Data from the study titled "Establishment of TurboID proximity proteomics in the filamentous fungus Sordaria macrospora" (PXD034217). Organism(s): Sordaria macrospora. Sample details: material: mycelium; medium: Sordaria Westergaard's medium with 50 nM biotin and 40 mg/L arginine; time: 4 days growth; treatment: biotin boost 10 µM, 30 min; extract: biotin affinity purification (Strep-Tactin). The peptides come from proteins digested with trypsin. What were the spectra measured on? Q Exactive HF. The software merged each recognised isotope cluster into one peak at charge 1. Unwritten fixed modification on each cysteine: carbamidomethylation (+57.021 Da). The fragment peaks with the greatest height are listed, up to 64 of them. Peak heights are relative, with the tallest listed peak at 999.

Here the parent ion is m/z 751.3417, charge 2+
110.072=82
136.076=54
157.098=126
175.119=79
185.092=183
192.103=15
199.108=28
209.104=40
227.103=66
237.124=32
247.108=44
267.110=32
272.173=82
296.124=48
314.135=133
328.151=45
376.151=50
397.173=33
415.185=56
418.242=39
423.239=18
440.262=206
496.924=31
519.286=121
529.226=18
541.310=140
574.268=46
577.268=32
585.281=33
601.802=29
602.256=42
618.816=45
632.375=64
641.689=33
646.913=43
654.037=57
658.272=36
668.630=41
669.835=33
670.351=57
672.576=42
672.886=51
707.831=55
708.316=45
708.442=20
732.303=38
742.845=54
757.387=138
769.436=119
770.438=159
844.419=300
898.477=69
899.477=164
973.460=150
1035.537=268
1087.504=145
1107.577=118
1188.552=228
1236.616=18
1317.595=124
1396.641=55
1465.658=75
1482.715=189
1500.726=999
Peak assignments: 175.119 [y(1)] | 272.173 [y(2)] | 440.262 [y(4)] | 541.310 [y(5)] | 670.351 [y(6)] | 757.387 [y(7)] | 844.419 [y(8)] | 973.460 [y(9)] | 1087.504 [y(10)] | 1188.552 [y(11)] | 1317.595 [y(12)] | 707.831 [y(13)++] | 185.092 [b(2)] | 314.135 [b(3)] | 415.185 [b(4)] | 529.226 [b(5)] | 658.272 [b(6)] | 423.239 [y(4)-NH3] | 1396.641 [y(13)-H2O] | 296.124 [b(3)-H2O] | 397.173 [b(4)-H2O] | 157.098 [a(2)] | 199.108 [int(TP)] | 227.103 [int(PE)] | 328.151 [int(PET)]
Proposed sequence: SPETNESSETPAPR
Confidence: 99%
Molecular formula: C60H96N18O27; Error: -0.3 ppm; Matched intensity: 42%; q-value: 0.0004; Observed mass: 1500.669 Da